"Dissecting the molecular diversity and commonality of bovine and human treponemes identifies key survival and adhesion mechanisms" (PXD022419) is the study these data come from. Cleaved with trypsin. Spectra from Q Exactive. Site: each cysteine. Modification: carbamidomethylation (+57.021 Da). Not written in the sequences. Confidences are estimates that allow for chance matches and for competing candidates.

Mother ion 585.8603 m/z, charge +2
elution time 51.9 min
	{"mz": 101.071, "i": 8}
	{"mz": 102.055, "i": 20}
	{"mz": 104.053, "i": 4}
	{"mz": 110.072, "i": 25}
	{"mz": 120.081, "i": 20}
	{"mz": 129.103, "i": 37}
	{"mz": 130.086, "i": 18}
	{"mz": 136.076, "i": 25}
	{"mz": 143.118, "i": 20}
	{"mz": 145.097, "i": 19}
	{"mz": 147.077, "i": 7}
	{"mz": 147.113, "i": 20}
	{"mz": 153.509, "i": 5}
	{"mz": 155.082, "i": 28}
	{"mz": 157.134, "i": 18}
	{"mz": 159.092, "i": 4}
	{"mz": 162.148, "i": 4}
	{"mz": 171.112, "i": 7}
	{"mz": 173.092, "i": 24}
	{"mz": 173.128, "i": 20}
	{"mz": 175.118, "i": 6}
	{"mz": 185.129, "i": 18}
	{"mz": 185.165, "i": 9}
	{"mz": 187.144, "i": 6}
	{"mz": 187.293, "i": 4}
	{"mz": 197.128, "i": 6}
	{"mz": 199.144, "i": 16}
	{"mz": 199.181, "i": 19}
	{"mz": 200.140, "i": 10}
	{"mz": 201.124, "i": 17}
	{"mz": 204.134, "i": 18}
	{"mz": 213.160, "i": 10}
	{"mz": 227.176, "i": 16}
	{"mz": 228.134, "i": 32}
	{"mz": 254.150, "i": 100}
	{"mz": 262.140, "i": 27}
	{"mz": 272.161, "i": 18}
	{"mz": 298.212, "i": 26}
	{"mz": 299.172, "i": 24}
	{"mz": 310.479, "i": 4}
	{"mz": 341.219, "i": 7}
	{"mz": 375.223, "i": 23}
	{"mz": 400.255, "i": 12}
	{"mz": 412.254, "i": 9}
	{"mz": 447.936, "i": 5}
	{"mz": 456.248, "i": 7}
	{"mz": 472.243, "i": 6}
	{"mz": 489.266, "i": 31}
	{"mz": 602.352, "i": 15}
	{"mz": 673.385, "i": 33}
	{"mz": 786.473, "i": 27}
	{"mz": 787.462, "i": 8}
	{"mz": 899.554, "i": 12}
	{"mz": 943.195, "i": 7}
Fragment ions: 147.113 is y1, 262.140 is y2, 375.223 is y3, 489.266 is y4, 602.352 is y5, 673.385 is y6, 786.473 is y7, 899.554 is y8, 173.092 is b2, 272.161 is b3, 129.103 is y1-H2O, 130.086 is y1-NH3, 472.243 is y4-NH3, 155.082 is b2-H2O, 254.150 is b3-H2O, 145.097 is a2, 157.134 is int IA-CO, 173.128 is int TV-CO, 185.129 is int IA, 185.165 is int VL-CO, 199.181 is int LI-CO, 200.140 is int IN-CO, 201.124 is int TV, 213.160 is int VL, 227.176 is int LI, 228.134 is int IN, 298.212 is int LIA, 299.172 is int AIN, 341.219 is int INL, 412.254 is int IAIN, 456.248 is int INLD
Likeliest peptide: ATVLIAINLDK [confident]
Mods: none | Error: +3.5 ppm | Intensity explained: 74% | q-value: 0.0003 | Source protein: Na(+)-translocating NADH-quinone reductase subunit C (nqrC, S5ZZH2) | Protein positions: 98-108 | Precursor neutral mass: 1169.706 Da | Order not shown by the fragments: A1-T2